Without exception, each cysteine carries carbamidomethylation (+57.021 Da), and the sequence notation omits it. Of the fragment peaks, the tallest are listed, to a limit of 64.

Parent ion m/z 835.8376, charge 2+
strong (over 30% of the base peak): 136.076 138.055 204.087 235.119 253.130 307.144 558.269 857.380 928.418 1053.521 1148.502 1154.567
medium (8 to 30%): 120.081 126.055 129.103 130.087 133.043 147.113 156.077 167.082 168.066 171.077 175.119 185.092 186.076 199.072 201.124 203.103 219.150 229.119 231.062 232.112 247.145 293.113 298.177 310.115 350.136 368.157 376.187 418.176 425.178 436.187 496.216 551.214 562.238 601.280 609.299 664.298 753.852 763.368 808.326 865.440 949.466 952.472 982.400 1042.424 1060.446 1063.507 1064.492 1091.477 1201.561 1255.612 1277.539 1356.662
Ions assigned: immonium Y 136.08; y_7 857.38; y_8 928.42; y_4 558.27; y_10 1148.50; y_1 175.12; y_11 1277.54; y_9 1091.48; internal-YEG 350.14; b_2 231.06
Proposed sequence: DN(deam)YEGYAPSDGYYR, 98%
Modifications: deamidation on N2
Chemical formula: C74H95N17O28
Calculated mass: 1669.6532 Da
Cleavages seen: 8 of 13
Neutral mass: 1669.661 Da

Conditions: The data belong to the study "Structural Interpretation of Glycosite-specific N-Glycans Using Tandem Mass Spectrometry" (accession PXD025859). Experimental condition: organism: Mus musculus; material: brain; treatment: hexosaminidase. Peptides were produced with trypsin as the protease. How were the spectra acquired? On Orbitrap Fusion Lumos, using HCD.